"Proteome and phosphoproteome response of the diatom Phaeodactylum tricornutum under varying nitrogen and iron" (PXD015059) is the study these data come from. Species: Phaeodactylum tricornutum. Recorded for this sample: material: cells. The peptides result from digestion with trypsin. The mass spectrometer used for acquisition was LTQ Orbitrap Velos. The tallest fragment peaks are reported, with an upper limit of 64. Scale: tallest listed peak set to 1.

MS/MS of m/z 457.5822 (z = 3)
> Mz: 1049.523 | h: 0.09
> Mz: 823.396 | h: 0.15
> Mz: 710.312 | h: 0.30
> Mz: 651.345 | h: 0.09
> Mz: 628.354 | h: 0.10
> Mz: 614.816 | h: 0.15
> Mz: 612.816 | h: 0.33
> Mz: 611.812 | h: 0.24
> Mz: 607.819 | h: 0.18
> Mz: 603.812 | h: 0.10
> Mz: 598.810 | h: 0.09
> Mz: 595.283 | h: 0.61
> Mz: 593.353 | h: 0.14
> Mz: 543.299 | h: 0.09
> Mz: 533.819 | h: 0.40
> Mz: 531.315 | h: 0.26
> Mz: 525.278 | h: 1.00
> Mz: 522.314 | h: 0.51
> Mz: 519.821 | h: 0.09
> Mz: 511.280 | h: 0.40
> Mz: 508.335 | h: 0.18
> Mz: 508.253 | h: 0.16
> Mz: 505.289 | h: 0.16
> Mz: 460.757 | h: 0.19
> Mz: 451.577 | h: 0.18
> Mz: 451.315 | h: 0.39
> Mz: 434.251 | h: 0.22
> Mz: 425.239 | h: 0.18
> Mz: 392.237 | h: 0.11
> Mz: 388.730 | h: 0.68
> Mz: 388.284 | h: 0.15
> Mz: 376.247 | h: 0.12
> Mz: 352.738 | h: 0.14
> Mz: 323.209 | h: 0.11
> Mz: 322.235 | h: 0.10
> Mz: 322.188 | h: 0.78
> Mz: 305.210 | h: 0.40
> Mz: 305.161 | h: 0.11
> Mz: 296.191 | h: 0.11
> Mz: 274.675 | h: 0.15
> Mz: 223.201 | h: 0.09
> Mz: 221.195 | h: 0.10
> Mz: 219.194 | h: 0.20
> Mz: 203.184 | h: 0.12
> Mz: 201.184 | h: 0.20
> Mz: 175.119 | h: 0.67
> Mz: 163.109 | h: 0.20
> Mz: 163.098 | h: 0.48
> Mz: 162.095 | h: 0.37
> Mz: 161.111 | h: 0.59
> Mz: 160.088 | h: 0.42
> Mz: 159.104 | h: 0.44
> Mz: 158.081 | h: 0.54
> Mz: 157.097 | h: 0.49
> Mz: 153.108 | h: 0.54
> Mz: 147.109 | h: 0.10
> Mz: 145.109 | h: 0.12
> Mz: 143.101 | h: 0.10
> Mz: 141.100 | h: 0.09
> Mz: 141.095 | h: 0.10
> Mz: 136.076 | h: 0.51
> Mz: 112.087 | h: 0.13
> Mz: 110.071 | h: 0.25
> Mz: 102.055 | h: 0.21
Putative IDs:
* (itraq8)-SRLDSGEFR, 0.99
Modified residues: an iTRAQ 8-plex tag on the N-terminus | Share of listed intensity explained: 36% | Bond coverage: 8 of 8 | Source protein: Carbamoyl-phosphate synthase (glutamine-hydrolyzing) (PTTT1_LOCUS19455, A0A8J9TBH4) | Residues: 826-834 | Organism: Phaeodactylum tricornutum | Measured neutral mass: 1369.725 Da
Peak assignments: 525.278 [b7²⁺], 322.188 [y2], 388.730 [b4²⁺], 175.119 [y1], 595.283 [y5], 305.210 [cleaved tag], 710.312 [y6], 531.315 [b2-NH3], 102.055 [immonium E], 460.757 [b6²⁺], 451.577 [parent-H2O³⁺], 508.253 [y4], 274.675 [b2²⁺], 823.396 [y7], 112.087 [immonium R-NH3], 392.237 [b1], 305.161 [y2-NH3], 598.810 [b8²⁺]